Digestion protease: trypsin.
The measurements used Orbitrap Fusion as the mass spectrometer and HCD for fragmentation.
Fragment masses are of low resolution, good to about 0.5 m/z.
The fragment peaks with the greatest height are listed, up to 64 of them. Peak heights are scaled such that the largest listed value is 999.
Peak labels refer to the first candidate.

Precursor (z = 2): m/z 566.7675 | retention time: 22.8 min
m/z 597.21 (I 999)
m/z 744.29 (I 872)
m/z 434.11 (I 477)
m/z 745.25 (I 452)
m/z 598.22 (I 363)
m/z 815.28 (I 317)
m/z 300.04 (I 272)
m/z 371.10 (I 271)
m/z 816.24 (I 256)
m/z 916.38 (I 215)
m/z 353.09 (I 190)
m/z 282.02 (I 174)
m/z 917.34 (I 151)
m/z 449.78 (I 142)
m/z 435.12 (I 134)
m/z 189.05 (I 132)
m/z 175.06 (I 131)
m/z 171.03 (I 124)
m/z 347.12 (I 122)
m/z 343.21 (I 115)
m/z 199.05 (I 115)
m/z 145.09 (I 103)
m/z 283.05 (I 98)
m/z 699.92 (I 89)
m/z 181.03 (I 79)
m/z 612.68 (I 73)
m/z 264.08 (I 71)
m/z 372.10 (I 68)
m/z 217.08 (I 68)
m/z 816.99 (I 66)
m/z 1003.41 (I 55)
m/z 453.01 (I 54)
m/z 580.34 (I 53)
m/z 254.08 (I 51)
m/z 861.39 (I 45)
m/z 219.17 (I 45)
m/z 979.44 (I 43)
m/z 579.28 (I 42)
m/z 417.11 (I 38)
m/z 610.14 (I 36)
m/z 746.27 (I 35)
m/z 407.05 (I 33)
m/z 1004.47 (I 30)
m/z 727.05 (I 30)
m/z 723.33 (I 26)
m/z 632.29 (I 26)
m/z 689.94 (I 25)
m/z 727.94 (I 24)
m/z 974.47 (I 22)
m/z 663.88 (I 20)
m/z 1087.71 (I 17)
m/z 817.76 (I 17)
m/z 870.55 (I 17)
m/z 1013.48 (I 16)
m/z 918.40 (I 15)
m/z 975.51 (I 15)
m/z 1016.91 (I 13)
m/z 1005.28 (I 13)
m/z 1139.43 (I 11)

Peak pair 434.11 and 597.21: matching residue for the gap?
The residue matching the gap of 163.10 is tyrosine (Y), residue mass 163.06.

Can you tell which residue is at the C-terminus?
R, arginine.

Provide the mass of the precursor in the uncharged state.
(m/z − 1.00728) × 2 = 1131.520 Da.

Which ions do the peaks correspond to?
175.06 → y1 +R
347.12 → y3 +TA
434.11 → y4 +S
597.21 → y5 +Y
744.29 → y6 +F
815.28 → y7 +A
916.38 → y8 +T
1003.41 → y9 +S
217.08 → b2 +ES
417.11 → y4-NH3
579.28 → y5-H2O
580.34 → y5-NH3
449.78 → y8-H2O++
199.05 → b2-H2O
300.04 → b3-H2O
371.10 → b4-H2O
189.05 → a2
435.12 → y4 isotope
598.22 → y5 isotope
745.25 → y6 isotope
917.34 → y8 isotope
1004.47 → y9 isotope

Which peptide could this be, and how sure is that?
ESTAFYSTAR
Posterior probability: 0.99

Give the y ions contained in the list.
y1, y3, y4, y5, y6, y7, y8 and y9.

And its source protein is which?
methylcrotonoyl-CoA carboxylase (LOC108714206, A0A8J1MYD4), residues 522 to 531 (not unique: other genes encoding it, 1).